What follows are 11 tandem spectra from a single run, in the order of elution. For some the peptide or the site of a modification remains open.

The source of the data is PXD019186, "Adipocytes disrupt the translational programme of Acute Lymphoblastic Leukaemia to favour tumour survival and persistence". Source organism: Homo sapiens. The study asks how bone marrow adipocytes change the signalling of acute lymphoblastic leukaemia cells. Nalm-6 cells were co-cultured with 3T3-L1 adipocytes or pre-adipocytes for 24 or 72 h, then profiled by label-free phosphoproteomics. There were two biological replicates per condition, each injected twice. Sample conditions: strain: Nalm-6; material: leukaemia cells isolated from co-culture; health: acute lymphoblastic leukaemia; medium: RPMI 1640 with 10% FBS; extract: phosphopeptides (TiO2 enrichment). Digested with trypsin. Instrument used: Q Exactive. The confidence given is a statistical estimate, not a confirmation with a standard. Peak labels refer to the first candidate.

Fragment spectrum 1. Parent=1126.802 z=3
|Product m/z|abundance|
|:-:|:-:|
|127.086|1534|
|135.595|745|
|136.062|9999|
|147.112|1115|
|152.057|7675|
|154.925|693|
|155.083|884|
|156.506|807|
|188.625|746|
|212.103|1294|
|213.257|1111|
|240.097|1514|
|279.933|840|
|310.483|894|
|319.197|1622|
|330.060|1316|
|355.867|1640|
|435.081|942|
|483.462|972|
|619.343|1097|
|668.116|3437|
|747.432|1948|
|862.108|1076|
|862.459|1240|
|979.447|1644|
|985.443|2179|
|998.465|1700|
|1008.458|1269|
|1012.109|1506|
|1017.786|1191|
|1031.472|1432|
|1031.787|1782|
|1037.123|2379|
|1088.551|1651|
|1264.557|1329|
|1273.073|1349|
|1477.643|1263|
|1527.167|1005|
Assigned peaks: 147.11 = y1 +K | 319.20 = y3 +TA | 619.34 = y6 +NSV | 747.43 = y7 +K | 862.46 = y8 +D | 1088.55 = y10 +PE | 1477.64 = y28-H3PO4++ | 155.08 = b2-H2O | 212.10 = b3-H2O
Peptide call: ATGPPS[Phospho]QNSNIGTGRGSEGDC[Carbamidomethyl]S[Phospho]PEDKNSVTAK
Posterior probability: 0.10
Also possible: ATGPPSQNSNIGTGRGS[Phospho]EGDC[Carbamidomethyl]S[Phospho]PEDKNSVTAK (confidence 0.10); ATGPPSQNS[Phospho]NIGTGRGSEGDC[Carbamidomethyl]S[Phospho]PEDKNSVTAK (confidence 0.10); AT[Phospho]GPPSQNSNIGTGRGSEGDC[Carbamidomethyl]S[Phospho]PEDKNSVTAK (confidence 0.10)
The doubt is over which residue is modified.

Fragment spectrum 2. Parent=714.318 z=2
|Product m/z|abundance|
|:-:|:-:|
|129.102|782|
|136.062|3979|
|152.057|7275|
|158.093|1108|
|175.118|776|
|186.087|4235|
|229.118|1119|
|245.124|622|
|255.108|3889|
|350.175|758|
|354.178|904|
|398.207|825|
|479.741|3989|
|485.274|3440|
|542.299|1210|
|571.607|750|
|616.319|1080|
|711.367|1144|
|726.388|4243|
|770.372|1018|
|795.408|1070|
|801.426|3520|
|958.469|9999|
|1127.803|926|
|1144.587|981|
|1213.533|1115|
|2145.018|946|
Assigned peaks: 175.12 = y1 +R | 542.30 = y5 | 726.39 = y7 +PS | 186.09 = b2 +NA | 795.41 = y8-H3PO4 | 398.21 = y8-H3PO4++ | 958.47 = y9-H3PO4 | 479.74 = y9-H3PO4++ | 255.11 = b3-H2O | 354.18 = b4-H2O | 158.09 = a2 | 245.12 = a3
Peptide call: NASVYS[Phospho]PSGPVNR
Posterior probability: 0.99

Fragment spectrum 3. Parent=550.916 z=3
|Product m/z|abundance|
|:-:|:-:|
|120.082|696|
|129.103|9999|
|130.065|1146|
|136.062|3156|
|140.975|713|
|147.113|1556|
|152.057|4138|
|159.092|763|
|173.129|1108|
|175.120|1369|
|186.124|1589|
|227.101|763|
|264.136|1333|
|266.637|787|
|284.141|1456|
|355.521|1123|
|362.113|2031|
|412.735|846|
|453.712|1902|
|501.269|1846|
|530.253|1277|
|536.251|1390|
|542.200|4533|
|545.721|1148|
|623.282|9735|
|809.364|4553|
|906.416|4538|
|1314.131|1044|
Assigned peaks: 147.11 = y1 +K | 536.25 = y5 | 623.28 = y6 +S | 809.36 = y7 +W | 906.42 = y8 +P | 453.71 = y8++ | 186.12 = b2 +GK | 129.10 = y1-H2O | 362.11 = internal-PPS[Phospho] | 159.09 = immonium W
Peptide call: GKPPS[Phospho]PTPWSGSNMK
Posterior probability: 0.80
Also possible: GKPPSPT[Phospho]PWSGSNMK (confidence 0.05)
The doubt is over which residue is modified.

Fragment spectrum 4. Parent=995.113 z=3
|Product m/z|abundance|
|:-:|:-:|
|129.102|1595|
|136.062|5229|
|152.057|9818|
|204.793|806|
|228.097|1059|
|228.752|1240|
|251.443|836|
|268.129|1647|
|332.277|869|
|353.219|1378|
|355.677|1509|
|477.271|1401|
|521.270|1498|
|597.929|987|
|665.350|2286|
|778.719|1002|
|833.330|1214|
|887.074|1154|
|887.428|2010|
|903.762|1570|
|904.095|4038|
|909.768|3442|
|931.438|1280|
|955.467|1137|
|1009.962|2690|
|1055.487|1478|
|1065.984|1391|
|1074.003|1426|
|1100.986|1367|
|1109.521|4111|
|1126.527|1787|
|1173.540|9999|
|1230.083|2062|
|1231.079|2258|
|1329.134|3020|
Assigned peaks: 477.27 = y4 | 665.35 = y6 +ST | 1055.49 = y9 +FQD | 1126.53 = y10 +A | 887.43 = y16++ | 1009.96 = y19++ +GTS | 1074.00 = y20++ +Q | 1109.52 = y21++ +A | 129.10 = y1-H2O | 228.10 = b3-H3PO4
Peptide call: SAS[Phospho]PTIEAQGTSPAHDNIAFQDSTSKDK
Posterior probability: 0.65
Also possible: S[Phospho]ASPTIEAQGTSPAHDNIAFQDSTSKDK (confidence 0.15); SASPT[Phospho]IEAQGTSPAHDNIAFQDSTSKDK (confidence 0.10)
The doubt is over which residue is modified.

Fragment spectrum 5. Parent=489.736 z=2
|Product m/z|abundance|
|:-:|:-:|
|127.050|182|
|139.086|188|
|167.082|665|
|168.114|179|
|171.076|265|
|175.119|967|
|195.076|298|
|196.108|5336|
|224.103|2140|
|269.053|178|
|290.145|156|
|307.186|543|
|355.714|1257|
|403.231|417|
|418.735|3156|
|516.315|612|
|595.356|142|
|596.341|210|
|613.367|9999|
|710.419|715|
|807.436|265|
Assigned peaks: 175.12 = y1 +R | 290.15 = y2 +D | 403.23 = y3 +L | 516.32 = y4 +L | 613.37 = y5 +P | 307.19 = y5++ | 710.42 = y6 +P | 355.71 = y6++ | 269.05 = b2 +TS[Phospho] | 595.36 = y5-H2O | 596.34 = y5-NH3 | 171.08 = b2-H3PO4
Peptide call: TS[Phospho]PPLLDR
Posterior probability: 0.75
Also possible: T[Phospho]SPPLLDR (confidence 0.25)
The doubt is over which residue is modified.

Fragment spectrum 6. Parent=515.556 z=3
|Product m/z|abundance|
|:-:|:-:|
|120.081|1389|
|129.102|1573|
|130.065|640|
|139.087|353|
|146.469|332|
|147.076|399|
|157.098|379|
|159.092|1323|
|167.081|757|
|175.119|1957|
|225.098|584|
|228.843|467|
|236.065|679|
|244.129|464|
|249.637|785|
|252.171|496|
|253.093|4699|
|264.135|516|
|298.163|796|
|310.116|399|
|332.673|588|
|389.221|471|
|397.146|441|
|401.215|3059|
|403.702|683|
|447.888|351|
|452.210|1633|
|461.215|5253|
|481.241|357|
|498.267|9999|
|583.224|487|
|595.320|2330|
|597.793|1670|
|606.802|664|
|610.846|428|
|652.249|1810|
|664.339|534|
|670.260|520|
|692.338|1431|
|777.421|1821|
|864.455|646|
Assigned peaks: 175.12 = y1 +R | 401.22 = y3 +PE | 498.27 = y4 +P | 249.64 = y4++ | 595.32 = y5 +P | 298.16 = y5++ | 253.09 = b2 +DH | 310.12 = b3 +G | 397.15 = b4 +S | 583.22 = b5 +W | 670.26 = b6 +S | 481.24 = y4-NH3 | 664.34 = y6-H3PO4 | 332.67 = y6-H3PO4++ | 777.42 = y7-H3PO4 | 864.46 = y8-H3PO4 | 597.79 = y11-H3PO4++ | 652.25 = b6-H2O | 225.10 = a2 | 159.09 = immonium W
Peptide call: DHGSWSLS[Phospho]PPPER
Posterior probability: 0.99
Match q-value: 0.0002

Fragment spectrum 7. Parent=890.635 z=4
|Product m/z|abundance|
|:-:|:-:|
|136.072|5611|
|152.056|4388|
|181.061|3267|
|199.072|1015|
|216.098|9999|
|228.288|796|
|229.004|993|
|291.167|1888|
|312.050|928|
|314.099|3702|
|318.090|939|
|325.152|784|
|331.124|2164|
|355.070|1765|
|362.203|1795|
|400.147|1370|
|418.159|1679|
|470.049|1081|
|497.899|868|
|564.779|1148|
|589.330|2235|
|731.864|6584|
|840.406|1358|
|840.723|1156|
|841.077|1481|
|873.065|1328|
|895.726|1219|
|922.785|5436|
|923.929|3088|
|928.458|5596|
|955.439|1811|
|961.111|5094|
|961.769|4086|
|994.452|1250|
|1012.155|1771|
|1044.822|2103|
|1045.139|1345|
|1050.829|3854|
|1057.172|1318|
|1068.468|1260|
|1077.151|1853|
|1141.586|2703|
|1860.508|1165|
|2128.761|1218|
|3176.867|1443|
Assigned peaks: 291.17 = y3 +SGK | 362.20 = y4 +A | 589.33 = y6 +NL | 1141.59 = y11 | 731.86 = y14++ +PSH | 1077.15 = y29+++ | 216.10 = b2 +SQ | 331.12 = b3 +D | 418.16 = b4 +S | 923.93 = y18-H3PO4++ | 199.07 = b2-NH3 | 314.10 = b3-NH3 | 400.15 = b4-H2O
Peptide call: SQDSYPVSPRPFSS[Phospho]PSMS[Phospho]PSHGMNIHNLASGK
Posterior probability: 0.30
Also possible: SQDSYPVS[Phospho]PRPFSSPSMS[Phospho]PSHGMNIHNLASGK (confidence 0.25); SQDSYPVSPRPFSS[Phospho]PS[Phospho]MSPSHGMNIHNLASGK (confidence 0.10); SQDSYPVS[Phospho]PRPFSSPS[Phospho]MSPSHGMNIHNLASGK (confidence 0.05)
The doubt is over which residue is modified.

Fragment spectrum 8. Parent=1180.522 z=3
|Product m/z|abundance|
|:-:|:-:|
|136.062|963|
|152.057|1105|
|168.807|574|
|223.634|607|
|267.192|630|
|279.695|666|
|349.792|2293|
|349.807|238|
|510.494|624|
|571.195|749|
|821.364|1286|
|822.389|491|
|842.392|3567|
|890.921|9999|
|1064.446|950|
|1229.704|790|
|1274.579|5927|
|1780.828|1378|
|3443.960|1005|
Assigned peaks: -
Peptide call: not identified

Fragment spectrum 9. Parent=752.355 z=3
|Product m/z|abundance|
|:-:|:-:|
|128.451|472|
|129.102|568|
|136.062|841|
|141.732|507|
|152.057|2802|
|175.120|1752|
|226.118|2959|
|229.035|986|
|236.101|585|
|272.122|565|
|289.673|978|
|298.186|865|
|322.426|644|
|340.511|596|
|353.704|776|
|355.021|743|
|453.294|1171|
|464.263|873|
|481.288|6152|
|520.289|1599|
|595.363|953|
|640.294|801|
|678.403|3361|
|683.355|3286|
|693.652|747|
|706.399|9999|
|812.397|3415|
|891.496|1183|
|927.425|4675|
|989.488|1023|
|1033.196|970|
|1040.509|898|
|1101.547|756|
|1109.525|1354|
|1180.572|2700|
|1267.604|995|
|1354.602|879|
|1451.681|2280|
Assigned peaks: 175.12 = y1 +R | 520.29 = y4 +TLM | 683.36 = y5 +Y | 812.40 = y6 +E | 927.43 = y7 +D | 1040.51 = y8 +L | 481.29 = b4 | 289.67 = b5++ +P | 706.40 = b6 +Q | 353.70 = b6++ | 1109.53 = y9-H3PO4 | 1180.57 = y10-H3PO4 | 1267.60 = y11-H3PO4 | 1451.68 = y13-H3PO4 | 464.26 = b4-NH3 | 453.29 = a4 | 678.40 = a6 | 226.12 = internal-PQ | 272.12 = internal-PSS
Peptide call: QRPVPQPSSAS[Phospho]LDEYTLMR
Posterior probability: 0.85
Also possible: QRPVPQPSS[Phospho]ASLDEYTLMR (confidence 0.10)
The doubt is over which residue is modified.

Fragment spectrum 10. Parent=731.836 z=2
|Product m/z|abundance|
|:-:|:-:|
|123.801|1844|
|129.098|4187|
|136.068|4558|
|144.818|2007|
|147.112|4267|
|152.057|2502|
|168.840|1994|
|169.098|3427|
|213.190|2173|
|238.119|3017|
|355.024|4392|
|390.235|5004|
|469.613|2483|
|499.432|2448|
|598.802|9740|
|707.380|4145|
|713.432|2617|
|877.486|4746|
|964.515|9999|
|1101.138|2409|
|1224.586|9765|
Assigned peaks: 147.11 = y1 +K | 390.24 = y4 +SGV | 707.38 = y7 +SMV | 877.49 = y9 +GL | 964.52 = y10 +S | 169.10 = b2 +AP | 598.80 = y12-H3PO4++ | 238.12 = b3-H3PO4
Peptide call: APS[Phospho]YSGLSMVSGVK
Posterior probability: 0.95
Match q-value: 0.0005

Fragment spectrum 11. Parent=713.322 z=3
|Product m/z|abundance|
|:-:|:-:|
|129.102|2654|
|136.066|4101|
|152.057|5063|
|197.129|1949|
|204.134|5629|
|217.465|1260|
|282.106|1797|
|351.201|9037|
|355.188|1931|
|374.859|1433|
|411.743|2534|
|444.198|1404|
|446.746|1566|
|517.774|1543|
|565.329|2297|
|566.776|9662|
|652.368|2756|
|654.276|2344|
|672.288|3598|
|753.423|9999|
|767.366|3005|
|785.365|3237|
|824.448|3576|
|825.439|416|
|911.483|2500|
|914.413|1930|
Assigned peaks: 204.13 = y2 +GK | 351.20 = y3 +F | 565.33 = y5 +TI | 652.37 = y6 +S | 753.42 = y7 +T | 824.45 = y8 +A | 911.48 = y9 +S | 129.10 = y1-H2O | 672.29 = b7-H3PO4 | 785.37 = b8-H3PO4 | 914.41 = b9-H3PO4
Peptide call: GTLS[Phospho]DSEIETNSATSTIFGK
Posterior probability: 0.45
Also possible: GTLSDS[Phospho]EIETNSATSTIFGK (confidence 0.35); GT[Phospho]LSDSEIETNSATSTIFGK (confidence 0.20)
The doubt is over which residue is modified.